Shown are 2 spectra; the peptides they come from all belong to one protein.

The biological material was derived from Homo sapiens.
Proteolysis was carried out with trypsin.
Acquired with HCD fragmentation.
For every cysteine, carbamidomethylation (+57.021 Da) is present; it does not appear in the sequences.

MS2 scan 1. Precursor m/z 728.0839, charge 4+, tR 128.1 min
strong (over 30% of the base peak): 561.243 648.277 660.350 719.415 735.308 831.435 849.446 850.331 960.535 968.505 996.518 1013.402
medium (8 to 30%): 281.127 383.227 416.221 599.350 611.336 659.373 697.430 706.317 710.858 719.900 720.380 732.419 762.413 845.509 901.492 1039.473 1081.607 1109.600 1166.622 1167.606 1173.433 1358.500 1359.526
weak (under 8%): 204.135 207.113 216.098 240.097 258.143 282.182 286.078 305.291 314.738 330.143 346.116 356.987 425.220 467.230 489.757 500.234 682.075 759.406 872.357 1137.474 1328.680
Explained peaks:
561.243  y4
281.127  y4 2+
648.277  y5
735.308  y6
850.331  y7
1013.402  y8
1173.433  y9
1358.500  y11
872.357  y15 2+
599.350  b5
762.413  b6
849.446  b7
425.220  b7 2+
996.518  b8
1109.600  b9
1166.622  b10
831.435  b7-H2O
416.221  b7-H2O 2+
489.757  b8-H2O 2+
710.858  b13-H2O 2+
1081.607  a9
216.098  int(SQ)
258.143  int(LGS)
330.143  int(GSQG)
346.116  int(GQC)
Likeliest peptide: RLDLTYSFLGSQGIGQCYDSSPCER, probability 99%

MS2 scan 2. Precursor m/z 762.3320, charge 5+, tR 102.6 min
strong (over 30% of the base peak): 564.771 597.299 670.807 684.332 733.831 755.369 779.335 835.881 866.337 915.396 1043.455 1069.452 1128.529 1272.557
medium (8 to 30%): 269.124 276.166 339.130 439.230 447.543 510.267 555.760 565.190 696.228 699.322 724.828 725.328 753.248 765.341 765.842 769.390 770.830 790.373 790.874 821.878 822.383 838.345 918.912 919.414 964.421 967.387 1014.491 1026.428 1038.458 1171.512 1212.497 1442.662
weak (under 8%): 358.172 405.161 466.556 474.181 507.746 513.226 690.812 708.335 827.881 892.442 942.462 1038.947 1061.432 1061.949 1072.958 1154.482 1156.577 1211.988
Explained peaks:
276.166  y2
439.230  y3
510.267  y4
597.299  y5
684.332  y6
755.369  y7
915.396  y8
1043.455  y9
1171.512  y10
1272.557  y11
1442.662  y13
1069.452  y18 2+
769.390  b6
1014.491  b9
507.746  b9 2+
1128.529  b10
564.771  b10 2+
670.807  b12 2+
447.543  b12 3+
699.322  b13 2+
779.335  b14 2+
835.881  b15 2+
964.421  b17 2+
1211.988  b21 2+
1026.428  y9-NH3
513.226  y9-H2O 2+
1154.482  y10-NH3
555.760  b10-H2O 2+
690.812  b13-NH3 2+
770.830  b14-NH3 2+
358.172  int(TQQ)
405.161  int(PCF)
565.190  int(PCFC)
696.228  int(PCFCM)
753.248  int(PCFCMG)
1212.497  b21 2+ isotope
Likeliest peptide: PHHFHLSASNPDGCLPCFCMGITQQCASSAYTR, probability 99%

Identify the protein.
Basement membrane-specific heparan sulfate proteoglycan core protein (HSPG2, P98160).